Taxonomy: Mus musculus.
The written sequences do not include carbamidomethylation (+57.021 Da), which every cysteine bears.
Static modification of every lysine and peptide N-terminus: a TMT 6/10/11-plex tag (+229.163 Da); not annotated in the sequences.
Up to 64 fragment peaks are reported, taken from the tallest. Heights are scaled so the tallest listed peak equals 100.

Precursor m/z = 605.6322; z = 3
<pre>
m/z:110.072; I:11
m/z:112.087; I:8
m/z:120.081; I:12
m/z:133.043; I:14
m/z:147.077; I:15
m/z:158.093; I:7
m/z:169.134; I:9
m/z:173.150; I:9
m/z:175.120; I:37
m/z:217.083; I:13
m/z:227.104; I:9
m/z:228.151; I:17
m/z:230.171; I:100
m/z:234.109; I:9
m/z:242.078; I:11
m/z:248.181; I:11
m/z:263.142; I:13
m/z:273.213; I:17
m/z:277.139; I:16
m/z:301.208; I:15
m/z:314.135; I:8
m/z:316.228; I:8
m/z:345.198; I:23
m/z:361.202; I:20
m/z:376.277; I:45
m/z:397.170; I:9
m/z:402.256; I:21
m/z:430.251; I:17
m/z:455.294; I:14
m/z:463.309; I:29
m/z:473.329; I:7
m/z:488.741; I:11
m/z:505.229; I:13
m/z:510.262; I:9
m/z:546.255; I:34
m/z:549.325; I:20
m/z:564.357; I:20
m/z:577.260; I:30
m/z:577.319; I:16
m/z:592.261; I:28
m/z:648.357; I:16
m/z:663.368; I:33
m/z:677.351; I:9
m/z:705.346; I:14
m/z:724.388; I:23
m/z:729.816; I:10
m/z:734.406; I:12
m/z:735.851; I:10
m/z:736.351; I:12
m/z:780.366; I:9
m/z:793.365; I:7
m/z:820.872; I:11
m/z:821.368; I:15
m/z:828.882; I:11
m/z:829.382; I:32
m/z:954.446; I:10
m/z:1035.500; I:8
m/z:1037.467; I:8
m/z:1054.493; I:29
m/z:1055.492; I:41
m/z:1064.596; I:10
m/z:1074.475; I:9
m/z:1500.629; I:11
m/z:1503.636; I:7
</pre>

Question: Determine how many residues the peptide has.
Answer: Residues: 11.

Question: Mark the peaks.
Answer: 112.087 = imm R-NH3, 133.043 = imm C(cam), 230.171 = whole tag, 345.198 = b(1), 376.277 = y(1), 463.309 = y(2), 488.741 = b(6) 2+, 505.229 = b(2), 546.255 = b(7) 2+, 564.357 = y(3), 592.261 = b(3), 677.351 = a(4), 705.346 = b(4), 724.388 = y(4), 735.851 = y(10) 2+, 736.351 = y(10) 2+ M+1, 954.446 = y(6), 1074.475 = b(7)-NH3

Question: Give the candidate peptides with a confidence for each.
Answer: DCSLRDN[+0.9840]CTSK, probability 99%

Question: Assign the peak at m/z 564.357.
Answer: m/z: 564.357 | Ion: y(3) | Description: the last 3 residues (TSK), charge 1+